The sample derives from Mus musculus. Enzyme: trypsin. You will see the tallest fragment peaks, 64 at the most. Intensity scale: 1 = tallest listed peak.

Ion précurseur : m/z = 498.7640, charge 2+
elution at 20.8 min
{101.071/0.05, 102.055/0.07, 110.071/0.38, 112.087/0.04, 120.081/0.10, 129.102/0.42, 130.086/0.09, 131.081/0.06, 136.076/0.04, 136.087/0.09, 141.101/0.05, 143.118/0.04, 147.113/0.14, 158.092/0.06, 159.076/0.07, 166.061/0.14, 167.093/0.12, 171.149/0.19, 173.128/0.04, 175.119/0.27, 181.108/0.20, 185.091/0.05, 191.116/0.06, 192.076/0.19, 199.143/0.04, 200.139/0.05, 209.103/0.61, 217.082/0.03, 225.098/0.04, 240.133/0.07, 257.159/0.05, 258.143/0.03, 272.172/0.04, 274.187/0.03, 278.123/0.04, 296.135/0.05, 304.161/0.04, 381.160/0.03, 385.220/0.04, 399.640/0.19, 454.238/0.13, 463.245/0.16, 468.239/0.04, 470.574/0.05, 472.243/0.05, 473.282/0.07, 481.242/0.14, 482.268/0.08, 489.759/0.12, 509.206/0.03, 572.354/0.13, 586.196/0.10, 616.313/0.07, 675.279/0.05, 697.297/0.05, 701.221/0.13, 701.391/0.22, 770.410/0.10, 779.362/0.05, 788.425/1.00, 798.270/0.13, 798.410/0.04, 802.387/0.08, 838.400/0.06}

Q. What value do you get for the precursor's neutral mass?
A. First m/z − 1.00728, then × 2: 995.513 Da.

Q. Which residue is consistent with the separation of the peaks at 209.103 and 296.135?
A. Between the peaks lies a gap of 87.032, matching serine (S), for which the residue mass is 87.032.

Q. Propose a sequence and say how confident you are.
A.
- AHSEVAQVR (0.99)

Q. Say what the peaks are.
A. imm. Q = 101.071 | imm. E = 102.055 | imm. H = 110.071 | imm. R-NH3 = 112.087 | y1-NH3 = 158.092 | y1 = 175.119 | a2 = 181.108 | b2 = 209.103 | int. SE = 217.082 | int. HS = 225.098 | y2-NH3 = 257.159 | y2 = 274.187 | b3-H2O = 278.123 | b3 = 296.135 | y3-NH3 = 385.220 | y8-H2O^2+ = 454.238 | y8^2+ = 463.245 | y4 = 473.282 | parent-H2O^2+ = 489.759 | y5 = 572.354 | y6 = 701.391 | y7-H2O = 770.410 | y7 = 788.425

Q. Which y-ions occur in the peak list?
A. y1, y2, y4, y5, y6, y7 and y8.

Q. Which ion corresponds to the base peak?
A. It is y7 at m/z 788.425: the last 7 residues (SEVAQVR), charge 1+.

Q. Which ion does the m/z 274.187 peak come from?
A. m/z 274.187 is identified as y2, representing the last 2 residues (VR), charge 1+.

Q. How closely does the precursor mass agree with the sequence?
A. The calculated m/z equals 498.7647; accordingly, the error equals -1.4 ppm.